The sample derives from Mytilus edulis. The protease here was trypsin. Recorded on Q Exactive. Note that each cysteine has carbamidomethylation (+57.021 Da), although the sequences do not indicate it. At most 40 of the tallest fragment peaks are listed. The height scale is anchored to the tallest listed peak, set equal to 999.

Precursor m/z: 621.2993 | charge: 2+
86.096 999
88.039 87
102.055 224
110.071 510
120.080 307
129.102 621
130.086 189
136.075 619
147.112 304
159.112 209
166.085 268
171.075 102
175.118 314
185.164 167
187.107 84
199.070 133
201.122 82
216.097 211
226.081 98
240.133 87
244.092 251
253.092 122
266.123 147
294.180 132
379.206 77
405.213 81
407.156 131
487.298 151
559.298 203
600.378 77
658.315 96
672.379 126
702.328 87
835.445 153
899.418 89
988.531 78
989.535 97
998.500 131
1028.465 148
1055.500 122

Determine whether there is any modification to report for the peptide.
No modification to report.

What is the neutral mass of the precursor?
1240.584 Da, which is the difference m/z − 1.00728 multiplied by 2.

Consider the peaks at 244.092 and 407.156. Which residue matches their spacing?
Subtraction gives 163.064, which matches the residue mass of tyrosine (Y) (163.063).

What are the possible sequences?
NEYYLHQFK
Match confidence: 99%

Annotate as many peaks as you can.
147.112	y(1)
294.180	y(2)
559.298	y(4)
672.379	y(5)
835.445	y(6)
998.500	y(7)
244.092	b(2)
407.156	b(3)
129.102	y(1)-18
130.086	y(1)-17
405.213	y(3)-17
226.081	b(2)-18
216.097	a(2)
266.123	HQ internal
379.206	LHQ internal
86.096	L/I immonium
102.055	E immonium
110.071	H immonium
120.080	F immonium
136.075	Y immonium

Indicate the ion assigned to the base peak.
For m/z 86.096, the assignment is L/I immonium: the immonium ion of leucine or isoleucine.

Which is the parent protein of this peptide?
SLC3A1 (MEDL_23333, A0A8S3RII7), residues 252 to 260.